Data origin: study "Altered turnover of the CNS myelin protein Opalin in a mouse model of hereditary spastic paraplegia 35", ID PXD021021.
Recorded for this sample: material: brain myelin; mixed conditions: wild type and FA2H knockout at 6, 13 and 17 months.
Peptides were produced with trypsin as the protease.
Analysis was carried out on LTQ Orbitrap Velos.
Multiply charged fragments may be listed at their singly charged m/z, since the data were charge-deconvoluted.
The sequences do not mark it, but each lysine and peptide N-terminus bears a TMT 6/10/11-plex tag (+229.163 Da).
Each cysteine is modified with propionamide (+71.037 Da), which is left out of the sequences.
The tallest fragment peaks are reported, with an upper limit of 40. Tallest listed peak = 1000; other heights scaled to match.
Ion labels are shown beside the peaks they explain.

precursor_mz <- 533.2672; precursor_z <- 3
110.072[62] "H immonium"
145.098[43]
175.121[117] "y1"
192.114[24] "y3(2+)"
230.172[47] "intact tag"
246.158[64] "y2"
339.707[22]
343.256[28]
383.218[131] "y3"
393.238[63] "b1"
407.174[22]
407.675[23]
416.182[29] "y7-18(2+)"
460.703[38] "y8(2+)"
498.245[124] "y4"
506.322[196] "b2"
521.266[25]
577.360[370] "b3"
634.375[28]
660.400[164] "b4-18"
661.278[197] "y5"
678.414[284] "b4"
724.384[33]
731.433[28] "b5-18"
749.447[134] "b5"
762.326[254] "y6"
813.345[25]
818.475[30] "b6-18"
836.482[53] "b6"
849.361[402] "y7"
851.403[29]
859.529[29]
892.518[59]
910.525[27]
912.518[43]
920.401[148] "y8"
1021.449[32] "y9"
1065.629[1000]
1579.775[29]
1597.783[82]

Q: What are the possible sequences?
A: YLATASTM[+31.9898]DHAR
Assignment confidence: fairly high

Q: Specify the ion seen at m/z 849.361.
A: The peak at m/z 849.361 comes from y7, that is, the last 7 residues (STMDHAR), charge 1+.

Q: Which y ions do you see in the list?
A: y1, y2, y3, y4, y5, y6, y7, y8 and y9.

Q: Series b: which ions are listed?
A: b1, b2, b3, b4, b5 and b6.